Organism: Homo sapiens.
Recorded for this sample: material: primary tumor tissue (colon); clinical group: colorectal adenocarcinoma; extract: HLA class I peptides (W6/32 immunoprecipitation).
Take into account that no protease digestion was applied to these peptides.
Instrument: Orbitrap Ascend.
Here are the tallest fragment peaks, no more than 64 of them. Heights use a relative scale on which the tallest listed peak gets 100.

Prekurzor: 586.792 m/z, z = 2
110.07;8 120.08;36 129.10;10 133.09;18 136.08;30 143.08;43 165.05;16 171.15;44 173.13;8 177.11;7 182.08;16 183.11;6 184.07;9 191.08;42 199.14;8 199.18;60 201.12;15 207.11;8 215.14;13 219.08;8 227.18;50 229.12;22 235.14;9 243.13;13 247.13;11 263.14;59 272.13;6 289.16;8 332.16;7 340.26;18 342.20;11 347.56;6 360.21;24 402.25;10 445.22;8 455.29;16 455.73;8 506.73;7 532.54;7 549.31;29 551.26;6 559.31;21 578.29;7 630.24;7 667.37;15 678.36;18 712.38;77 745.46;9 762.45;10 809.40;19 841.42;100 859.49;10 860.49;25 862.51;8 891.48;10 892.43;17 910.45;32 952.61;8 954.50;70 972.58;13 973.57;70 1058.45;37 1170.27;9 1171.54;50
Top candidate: SMLEYFINR [99%]
Modified residues: none; Elemental formula: C53H81N13O15S; Monoisotopic mass: 1171.5696 Da; Bond coverage: 6 of 8; From protein: Fatty acyl-CoA reductase 2 (FAR2, Q96K12); Protein positions: 389-397; Organism: Homo sapiens; Observed mass: 1171.569 Da
Ion assignments: Imm-F (120.08) | Imm-Y (136.08) | a2 (191.08) | b2 (219.08) | y2-17 (272.13) | y2 (289.16) | b3 (332.16) | y3 (402.25) | y4 (549.31) | y5 (712.38) | y6 (841.42) | y7 (954.50)